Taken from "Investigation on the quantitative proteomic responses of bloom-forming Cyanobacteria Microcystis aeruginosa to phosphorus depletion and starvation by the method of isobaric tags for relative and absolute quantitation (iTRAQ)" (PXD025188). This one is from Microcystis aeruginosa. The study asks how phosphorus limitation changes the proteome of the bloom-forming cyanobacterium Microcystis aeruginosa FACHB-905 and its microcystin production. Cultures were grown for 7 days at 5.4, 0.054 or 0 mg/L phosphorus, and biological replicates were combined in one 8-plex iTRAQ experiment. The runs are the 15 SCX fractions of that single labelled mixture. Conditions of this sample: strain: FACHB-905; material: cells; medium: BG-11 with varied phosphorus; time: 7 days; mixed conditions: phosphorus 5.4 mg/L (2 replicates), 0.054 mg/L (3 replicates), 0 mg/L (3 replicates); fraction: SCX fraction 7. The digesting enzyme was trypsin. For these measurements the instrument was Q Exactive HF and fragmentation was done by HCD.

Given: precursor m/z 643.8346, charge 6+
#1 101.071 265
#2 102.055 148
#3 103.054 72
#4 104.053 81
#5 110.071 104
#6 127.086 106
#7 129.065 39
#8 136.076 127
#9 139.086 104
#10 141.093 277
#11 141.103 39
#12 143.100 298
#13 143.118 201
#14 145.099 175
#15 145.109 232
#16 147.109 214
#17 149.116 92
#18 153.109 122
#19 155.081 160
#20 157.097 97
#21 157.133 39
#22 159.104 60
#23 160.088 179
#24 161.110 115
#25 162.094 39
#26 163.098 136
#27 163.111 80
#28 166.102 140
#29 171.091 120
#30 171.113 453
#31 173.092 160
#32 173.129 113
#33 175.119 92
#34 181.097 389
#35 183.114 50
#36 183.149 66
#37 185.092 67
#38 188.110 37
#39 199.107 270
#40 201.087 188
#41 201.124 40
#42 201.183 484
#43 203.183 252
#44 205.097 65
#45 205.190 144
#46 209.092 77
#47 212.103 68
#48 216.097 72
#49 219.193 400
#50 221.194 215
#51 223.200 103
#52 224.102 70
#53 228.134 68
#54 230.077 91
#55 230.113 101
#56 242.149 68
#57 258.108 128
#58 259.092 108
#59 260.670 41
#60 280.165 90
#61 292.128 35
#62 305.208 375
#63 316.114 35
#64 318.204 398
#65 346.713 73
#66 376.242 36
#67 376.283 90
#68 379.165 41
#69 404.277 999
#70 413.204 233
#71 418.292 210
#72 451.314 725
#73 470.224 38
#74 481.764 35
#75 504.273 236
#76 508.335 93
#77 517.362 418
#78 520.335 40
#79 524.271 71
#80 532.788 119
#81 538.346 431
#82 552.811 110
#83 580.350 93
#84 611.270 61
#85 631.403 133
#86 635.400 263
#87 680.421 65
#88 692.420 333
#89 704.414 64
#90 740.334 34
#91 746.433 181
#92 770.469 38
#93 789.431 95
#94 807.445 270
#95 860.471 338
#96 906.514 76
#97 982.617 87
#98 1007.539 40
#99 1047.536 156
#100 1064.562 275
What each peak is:
y1: 451.314
y2: 538.346
y3: 635.400
y3²⁺: 318.204
y4: 692.420
y4²⁺: 346.713
y5: 807.445
y6: 906.514
y8²⁺: 552.811
b1: 404.277
b2: 517.362
b3: 631.403
b4: 746.433
b5: 860.471
b6: 1007.539
b7: 1064.562
y2-H2O: 520.335
y2-H2O²⁺: 260.670
y5-H2O: 789.431
b7-NH3: 1047.536
a1: 376.283
internal GLA: 242.149
internal AEG: 258.108
internal PTVDG: 470.224
Q immonium: 101.071
E immonium: 102.055
M immonium: 104.053
H immonium: 110.071
tag ion: 305.208
Top hit: [iTRAQ8plex]-VINDNFGLAEGLM[Oxidation]TTVHSMTATQPTVDGPSK[iTRAQ8plex] as its M+2 isotope (45%) / [iTRAQ8plex]-VINDNFGLAEGLMTTVHSM[Oxidation]TATQPTVDGPSK[iTRAQ8plex] as its M+2 isotope (45%)
Neutral mass: 3856.964 Da (M+2 peak)